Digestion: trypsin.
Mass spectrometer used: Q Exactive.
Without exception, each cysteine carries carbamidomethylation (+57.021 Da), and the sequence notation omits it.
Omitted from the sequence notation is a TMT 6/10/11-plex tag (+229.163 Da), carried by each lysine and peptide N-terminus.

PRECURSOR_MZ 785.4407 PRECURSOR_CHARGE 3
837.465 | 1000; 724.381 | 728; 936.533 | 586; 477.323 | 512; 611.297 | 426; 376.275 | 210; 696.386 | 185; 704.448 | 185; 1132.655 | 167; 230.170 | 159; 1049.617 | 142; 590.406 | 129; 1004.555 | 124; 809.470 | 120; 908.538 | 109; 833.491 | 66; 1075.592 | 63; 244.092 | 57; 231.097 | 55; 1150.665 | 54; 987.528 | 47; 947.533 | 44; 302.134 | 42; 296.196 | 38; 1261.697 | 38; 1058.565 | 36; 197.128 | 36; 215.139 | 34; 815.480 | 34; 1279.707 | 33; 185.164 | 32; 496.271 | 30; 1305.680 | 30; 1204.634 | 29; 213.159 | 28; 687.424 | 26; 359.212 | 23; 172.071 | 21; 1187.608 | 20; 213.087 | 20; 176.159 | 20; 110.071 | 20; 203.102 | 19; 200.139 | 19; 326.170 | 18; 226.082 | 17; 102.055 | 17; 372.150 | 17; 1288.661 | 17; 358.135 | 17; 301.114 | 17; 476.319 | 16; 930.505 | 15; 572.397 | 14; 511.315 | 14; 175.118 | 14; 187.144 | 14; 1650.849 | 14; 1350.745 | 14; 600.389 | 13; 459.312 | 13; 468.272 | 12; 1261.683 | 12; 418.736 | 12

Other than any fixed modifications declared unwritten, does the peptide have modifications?
Modifications to report: none.

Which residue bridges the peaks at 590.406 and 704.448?
The two peaks differ by 114.042; this matches asparagine (N), residue mass 114.043.

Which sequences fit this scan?
- EHDILVITEAGNENITK	secure

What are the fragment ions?
y1 +K (376.275) | y2 +T (477.323) | y3 +I (590.406) | y4 +N (704.448) | y5 +E (833.491) | y6 +N (947.533) | y7 +G (1004.555) | y8 +A (1075.592) | y9 +E (1204.634) | y10 +T (1305.680) | b1 +E (359.212) | b2 +H (496.271) | b3 +D (611.297) | b4 +I (724.381) | b5 +L (837.465) | b6 +V (936.533) | b7 +I (1049.617) | b8 +T (1150.665) | b9 +E (1279.707) | b10 +A (1350.745) | b13 +GNE (1650.849) | y2-18 (459.312) | y3-18 (572.397) | y4-17 (687.424) | y5-18 (815.480) | y6-17 (930.505) | y7-17 (987.528) | y8-17 (1058.565) | y9-17 (1187.608) | y10-17 (1288.661) | b8-18 (1132.655) | b9-18 (1261.697) | a2 (468.272) | a4 (696.386) | a5 (809.470) | a6 (908.538) | internal GN (172.071) | internal LV-28 (185.164) | internal IT-28 (187.144) | internal IT-18 (197.128) | internal TE-28 (203.102) | internal TE-18 (213.087) | internal LV (213.159) | internal IT (215.139) | internal NE-18 (226.082) | internal TE (231.097) | internal NE (244.092) | internal GNE (301.114) | internal TEA (302.134) | internal NEN (358.135) | internal EAGN (372.150) | imm E (102.055) | imm H (110.071) | intact tag (230.170)

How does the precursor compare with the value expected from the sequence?
Theoretical m/z 785.4371; mass error +4.6 ppm.